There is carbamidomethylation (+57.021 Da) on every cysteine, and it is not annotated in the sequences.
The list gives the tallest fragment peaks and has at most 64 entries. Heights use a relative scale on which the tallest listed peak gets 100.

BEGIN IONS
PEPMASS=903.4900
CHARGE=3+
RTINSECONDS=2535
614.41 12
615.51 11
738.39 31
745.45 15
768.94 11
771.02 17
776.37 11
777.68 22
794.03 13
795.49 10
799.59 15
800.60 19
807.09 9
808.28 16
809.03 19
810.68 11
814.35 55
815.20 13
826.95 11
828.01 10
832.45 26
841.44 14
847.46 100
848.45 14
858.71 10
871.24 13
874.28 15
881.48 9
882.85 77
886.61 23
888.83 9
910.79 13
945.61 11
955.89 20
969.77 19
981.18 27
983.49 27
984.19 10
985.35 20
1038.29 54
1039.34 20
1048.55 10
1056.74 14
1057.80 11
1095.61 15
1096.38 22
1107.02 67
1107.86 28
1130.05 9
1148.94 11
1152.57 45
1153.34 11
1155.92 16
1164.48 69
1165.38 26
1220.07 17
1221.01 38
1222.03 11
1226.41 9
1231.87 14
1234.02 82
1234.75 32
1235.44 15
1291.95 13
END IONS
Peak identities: 614.41 [y6] | 777.68 [y16²⁺ or b14²⁺] | 799.59 [y8] | 826.95 [b15²⁺] | 955.89 [y19²⁺ or b18²⁺] | 969.77 [y10] | 984.19 [b19²⁺] | 1056.74 [y11] | 1057.80 [y11 iso1]
Peptide: SKDM(+15.99)ASYLKDADVIVSAVGKPGLVTK
Estimated probability: 90%
Formula: C119H202N30O39S
Calculated monoisotopic mass: 2707.4466 Da
Mass error: +0.6 ppm
Explained intensity: 9%
Backbone bonds with an ion: 5 of 25
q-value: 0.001
From protein: Bifunctional protein FolD (folD, A0A2X2JT03)
Taxon: Staphylococcus aureus
Precursor neutral mass: 2707.448 Da

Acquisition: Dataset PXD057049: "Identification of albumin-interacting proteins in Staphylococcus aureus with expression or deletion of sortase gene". Sample organism: Staphylococcus aureus. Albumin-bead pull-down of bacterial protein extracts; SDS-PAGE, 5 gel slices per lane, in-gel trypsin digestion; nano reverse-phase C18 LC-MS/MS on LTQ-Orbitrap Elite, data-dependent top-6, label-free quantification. The enzyme used for digestion was trypsin. Instrument used: LTQ Orbitrap Elite. Fragmentation used: CID. Low-resolution MS/MS; allow 0.5 m/z on fragment masses.